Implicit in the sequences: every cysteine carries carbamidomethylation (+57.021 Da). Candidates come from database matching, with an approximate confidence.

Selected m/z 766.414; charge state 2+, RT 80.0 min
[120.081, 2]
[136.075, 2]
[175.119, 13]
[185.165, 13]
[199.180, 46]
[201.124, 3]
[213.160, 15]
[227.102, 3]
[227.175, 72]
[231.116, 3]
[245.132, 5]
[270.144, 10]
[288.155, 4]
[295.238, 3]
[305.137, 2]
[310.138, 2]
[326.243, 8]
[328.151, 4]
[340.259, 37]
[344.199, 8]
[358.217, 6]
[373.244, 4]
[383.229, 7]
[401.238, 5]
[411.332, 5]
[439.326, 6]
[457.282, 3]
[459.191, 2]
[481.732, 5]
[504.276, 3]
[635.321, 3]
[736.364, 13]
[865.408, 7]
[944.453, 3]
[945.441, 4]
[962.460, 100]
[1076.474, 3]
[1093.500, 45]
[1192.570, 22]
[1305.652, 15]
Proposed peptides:
- LILVMPETMSIER (50%)
- LILVMPETMSLER (50%)
The I/L forms fit the peaks equally well.
Labelled peaks, assuming the first: 175.119 is y1, 185.165 is int LV-CO, 199.180 is a2, 201.124 is int SI, 213.160 is int LV, 227.102 is int PE, 227.175 is b2, 231.116 is int VM, 310.138 is int PET-H2O, 326.243 is int ILV, 328.151 is int PET, 340.259 is b3, 344.199 is int LVM, 411.332 is a4, 439.326 is b4, 457.282 is int ILVM, 459.191 is int MPET, 481.732 is y8 2+, 504.276 is y4, 635.321 is y5, 736.364 is y6, 865.408 is y7, 944.453 is y8-H2O, 945.441 is y8-NH3, 962.460 is y8, 1076.474 is y9-NH3, 1093.500 is y9, 1192.570 is y10, 1305.652 is y11

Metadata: Material from Hyphomicrobium sp. MC8b was analysed. Sample conditions: strain: MC8b; material: cells; medium: mineral minimal medium; time: exponential phase; genome: PRJEB40967. The protease used was trypsin. Which instrument? Q Exactive HF.